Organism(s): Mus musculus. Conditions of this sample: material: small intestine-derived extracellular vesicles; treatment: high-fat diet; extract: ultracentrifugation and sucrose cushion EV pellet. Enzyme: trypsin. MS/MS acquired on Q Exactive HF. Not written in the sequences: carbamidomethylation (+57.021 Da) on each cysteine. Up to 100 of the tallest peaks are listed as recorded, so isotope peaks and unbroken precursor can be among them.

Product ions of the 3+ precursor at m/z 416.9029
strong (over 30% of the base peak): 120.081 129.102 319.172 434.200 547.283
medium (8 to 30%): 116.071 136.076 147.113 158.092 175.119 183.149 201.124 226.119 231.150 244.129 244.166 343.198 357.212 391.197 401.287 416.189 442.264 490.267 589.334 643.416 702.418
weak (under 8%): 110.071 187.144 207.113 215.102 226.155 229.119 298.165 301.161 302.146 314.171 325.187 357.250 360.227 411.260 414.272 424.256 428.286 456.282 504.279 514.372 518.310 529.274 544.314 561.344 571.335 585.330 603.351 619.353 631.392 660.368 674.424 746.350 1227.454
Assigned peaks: y1 +R 175.119; y3 +GS 319.172; y4 +D 434.200; y5 +I 547.283; y6 +L 660.368; b2 +KD 244.129; b3 +V 343.198; b4 +V 442.264; b5 +F 589.334; b6 +L 702.418; y1-NH3 158.092; y3-H2O 301.161; y3-NH3 302.146; y4-H2O 416.189; y5-H2O 529.274; b2-H2O 226.119; b3-H2O 325.187; b4-H2O 424.256; a4 414.272; a6 674.424; int(ID-CO) 201.124; int(DV) 215.102; int(ID) 229.119; int(DVV) 314.171; int(VFL) 360.227; imm F 120.081
Peptide call: KDVVFLIDGSR
Reliability: firm
Modifications: none | Elemental formula: C56H93N15O17 | Theoretical neutral mass: 1247.6874 Da | Precursor mass error: -0.4 ppm | Share of listed intensity explained: 66% | Cleavages seen: 8 of 10 | Residues the ladder does not order: K1-D2, G9-S10